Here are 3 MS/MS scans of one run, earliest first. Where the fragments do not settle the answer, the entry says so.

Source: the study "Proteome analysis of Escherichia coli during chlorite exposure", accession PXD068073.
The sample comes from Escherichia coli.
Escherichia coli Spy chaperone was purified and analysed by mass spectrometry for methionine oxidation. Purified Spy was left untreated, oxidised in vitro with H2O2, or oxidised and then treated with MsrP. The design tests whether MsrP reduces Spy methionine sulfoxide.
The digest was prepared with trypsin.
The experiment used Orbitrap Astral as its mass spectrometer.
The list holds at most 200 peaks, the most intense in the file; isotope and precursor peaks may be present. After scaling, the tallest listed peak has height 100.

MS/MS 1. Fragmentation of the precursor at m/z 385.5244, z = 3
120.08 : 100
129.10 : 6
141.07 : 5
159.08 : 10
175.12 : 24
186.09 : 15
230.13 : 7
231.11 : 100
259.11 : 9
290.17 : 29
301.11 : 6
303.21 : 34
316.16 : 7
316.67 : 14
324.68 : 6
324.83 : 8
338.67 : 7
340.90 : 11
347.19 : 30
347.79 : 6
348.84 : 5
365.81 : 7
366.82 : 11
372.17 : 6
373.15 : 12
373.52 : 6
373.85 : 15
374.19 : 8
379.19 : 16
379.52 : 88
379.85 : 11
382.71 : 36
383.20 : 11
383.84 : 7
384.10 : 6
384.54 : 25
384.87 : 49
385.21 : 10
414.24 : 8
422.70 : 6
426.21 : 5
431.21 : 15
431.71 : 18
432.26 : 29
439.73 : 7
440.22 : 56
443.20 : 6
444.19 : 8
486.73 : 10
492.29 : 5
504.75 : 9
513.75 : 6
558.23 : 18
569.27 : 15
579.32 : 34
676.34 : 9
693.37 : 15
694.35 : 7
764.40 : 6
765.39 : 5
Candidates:
- QFN[+0.9840]ANFEKR [0.60]
- QFNAN[+0.9840]FEKR [0.25]
- Q[+0.9840]FNANFEKR [0.10]
From protein: Periplasmic chaperone Spy (spy, Q8XDZ4) | Measured neutral mass: 1153.551 Da
Fragment ions (first sequence):
F immonium: 120.08
y1: 175.12
b2-NH3: 259.11
y4++: 290.17
internal N[+0.9840]AN: 301.11
y2: 303.21
y5-NH3++: 338.67
y5++: 347.19
b3-H2O: 373.15
y6-NH3++: 374.19
parent-H2O+++: 379.52
parent-NH3+++: 379.85
y6++: 382.71
y3-H2O: 414.24
y7-H2O++: 431.21
y7-NH3++: 431.71
y3: 432.26
y7++: 440.22
b4-H2O: 444.19
y8-H2O++: 504.75
y8++: 513.75
b5-H2O: 558.23
y4: 579.32
y5-NH3: 676.34
y5: 693.37
y6: 764.40

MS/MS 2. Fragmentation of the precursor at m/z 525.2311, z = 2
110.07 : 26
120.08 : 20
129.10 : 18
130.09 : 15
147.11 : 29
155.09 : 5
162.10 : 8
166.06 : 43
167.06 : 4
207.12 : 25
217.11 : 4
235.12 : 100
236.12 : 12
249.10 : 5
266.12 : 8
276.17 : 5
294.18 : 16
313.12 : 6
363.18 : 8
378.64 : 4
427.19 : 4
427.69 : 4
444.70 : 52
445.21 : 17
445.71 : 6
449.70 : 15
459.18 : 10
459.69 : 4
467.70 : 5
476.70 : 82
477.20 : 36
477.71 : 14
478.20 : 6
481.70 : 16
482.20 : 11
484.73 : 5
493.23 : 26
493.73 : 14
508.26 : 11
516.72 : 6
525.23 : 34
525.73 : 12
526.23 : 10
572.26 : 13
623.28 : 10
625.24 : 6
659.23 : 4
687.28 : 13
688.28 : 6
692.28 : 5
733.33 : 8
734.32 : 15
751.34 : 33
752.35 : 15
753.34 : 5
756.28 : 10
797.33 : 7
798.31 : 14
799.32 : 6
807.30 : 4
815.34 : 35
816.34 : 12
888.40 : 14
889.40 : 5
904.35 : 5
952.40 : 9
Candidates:
- PHQDM[+15.9949]MFK [0.90]
- PHQDMM[+15.9949]FK [0.05]
From protein: Periplasmic chaperone Spy (spy, Q8XDZ4) | Measured neutral mass: 1048.448 Da | Stretches of unproven order: none
Fragment ions (first sequence):
H immonium: 110.07
F immonium: 120.08
y1-H2O: 129.10
y1-NH3: 130.09
y1: 147.11
a2: 207.12
b2-H2O: 217.11
b2: 235.12
b2 iso1: 236.12
internal HQ: 266.12
y2-H2O: 276.17
y2: 294.18
b5++: 313.12
b3: 363.18
b6++: 378.64
y7-CH4SO++: 444.70
y7-CH4SO++ iso1: 445.21
y7-CH4SO++ iso2: 445.71
y7-H2O++: 467.70
y7++: 476.70
y7++ iso1: 477.20
y7++ iso2: 477.71
y7++ iso3: 478.20
parent-CH4SO++: 493.23
parent-CH4SO++ iso1: 493.73
y4-CH4SO: 508.26
parent-NH3++: 516.72
parent++: 525.23
parent++ iso1: 525.73
parent++ iso2: 526.23
y4: 572.26
y5-CH4SO: 623.28
b5: 625.24
y5: 687.28
y5 iso1: 688.28
b6-CH4SO: 692.28
y6-CH4SO: 751.34
y6-CH4SO iso1: 752.35
b6: 756.28
y6-H2O: 797.33
y6-NH3: 798.31
y6-NH3 iso1: 799.32
y6: 815.34
y6 iso1: 816.34
y7-CH4SO: 888.40
y7-CH4SO iso1: 889.40
y7: 952.40

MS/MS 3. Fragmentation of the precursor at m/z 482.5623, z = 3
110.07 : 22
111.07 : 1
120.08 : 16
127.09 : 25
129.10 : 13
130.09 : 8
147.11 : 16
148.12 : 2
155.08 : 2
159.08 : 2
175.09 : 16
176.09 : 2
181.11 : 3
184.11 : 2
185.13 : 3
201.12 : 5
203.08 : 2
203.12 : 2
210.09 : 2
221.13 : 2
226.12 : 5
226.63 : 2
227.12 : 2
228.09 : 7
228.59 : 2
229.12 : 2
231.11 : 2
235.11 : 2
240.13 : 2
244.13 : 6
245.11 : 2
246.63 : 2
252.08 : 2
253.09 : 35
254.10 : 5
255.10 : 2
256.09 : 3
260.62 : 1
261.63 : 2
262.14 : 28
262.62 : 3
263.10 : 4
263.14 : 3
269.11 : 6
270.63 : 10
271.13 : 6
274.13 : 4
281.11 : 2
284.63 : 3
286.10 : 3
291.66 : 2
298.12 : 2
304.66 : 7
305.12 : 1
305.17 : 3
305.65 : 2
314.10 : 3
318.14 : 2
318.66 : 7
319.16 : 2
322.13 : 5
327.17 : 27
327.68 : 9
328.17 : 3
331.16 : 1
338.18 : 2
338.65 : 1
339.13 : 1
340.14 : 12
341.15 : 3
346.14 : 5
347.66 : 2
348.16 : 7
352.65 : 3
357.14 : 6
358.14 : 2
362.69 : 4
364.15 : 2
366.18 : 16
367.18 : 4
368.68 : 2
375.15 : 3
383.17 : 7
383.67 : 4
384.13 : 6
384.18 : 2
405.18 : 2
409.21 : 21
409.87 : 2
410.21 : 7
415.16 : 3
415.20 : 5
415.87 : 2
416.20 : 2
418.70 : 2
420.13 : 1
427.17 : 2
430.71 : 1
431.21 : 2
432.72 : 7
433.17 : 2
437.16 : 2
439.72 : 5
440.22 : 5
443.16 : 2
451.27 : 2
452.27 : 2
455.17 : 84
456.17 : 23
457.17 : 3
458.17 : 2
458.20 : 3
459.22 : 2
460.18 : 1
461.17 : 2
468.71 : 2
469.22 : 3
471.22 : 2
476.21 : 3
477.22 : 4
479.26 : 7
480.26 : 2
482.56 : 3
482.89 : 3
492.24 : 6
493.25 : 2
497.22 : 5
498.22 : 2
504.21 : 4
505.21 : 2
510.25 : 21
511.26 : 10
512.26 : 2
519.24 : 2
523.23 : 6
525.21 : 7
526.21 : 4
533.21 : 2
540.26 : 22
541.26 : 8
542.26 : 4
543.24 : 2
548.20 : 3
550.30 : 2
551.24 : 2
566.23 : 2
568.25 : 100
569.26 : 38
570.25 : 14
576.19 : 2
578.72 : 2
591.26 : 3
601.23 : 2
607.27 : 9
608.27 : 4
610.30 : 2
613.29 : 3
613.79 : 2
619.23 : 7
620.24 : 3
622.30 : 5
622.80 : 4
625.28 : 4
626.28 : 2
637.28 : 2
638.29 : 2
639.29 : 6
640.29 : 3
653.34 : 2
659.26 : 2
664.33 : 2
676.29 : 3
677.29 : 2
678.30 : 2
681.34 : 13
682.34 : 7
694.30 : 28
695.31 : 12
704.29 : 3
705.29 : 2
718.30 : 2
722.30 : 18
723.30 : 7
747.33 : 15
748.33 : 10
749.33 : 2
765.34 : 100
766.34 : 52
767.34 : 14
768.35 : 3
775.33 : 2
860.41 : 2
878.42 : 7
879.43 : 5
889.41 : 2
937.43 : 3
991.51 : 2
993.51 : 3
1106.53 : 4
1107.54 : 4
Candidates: no confident match
Measured neutral mass: 1444.665 Da